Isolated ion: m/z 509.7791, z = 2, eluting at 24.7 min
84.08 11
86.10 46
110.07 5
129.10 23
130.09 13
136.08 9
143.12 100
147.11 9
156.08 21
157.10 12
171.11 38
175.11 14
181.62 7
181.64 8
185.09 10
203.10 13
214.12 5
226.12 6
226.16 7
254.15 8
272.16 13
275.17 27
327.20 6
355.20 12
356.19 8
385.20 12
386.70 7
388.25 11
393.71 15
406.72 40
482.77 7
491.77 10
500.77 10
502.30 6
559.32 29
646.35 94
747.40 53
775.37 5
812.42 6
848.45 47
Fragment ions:
147.11: y1 +K
275.17: y3 +GA
388.25: y4 +I
502.30: y5 +N
559.32: y6 +G
646.35: y7 +S
747.40: y8 +T
848.45: y9 +T
171.11: b2 +GL
272.16: b3 +T
129.10: y1-18
130.09: y1-17
254.15: b3-18
355.20: b4-18
143.12: a2
500.77: p-18^2
175.11: internal TT-28
185.09: internal TT-18
203.10: internal TT
356.19: internal NIGA
84.08: imm K-17
86.10: imm L/I
Candidates, best first:
1. GLTTSGNIGAK [0.99]
Formula: C42H75N13O16
Error: -1.8 ppm
Intensity explained: 76%
Bond coverage: 8 of 10

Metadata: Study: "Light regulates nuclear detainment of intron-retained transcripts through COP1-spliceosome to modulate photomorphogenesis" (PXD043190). Source organism: Arabidopsis thaliana. Conditions of this sample: genotype: DCS1 overexpression (YFP tag); treatment: immunoprecipitation bait DCS1 (YFP tag). Digestion: trypsin. The mass spectrometer used was Orbitrap Fusion, with HCD as the fragmentation method.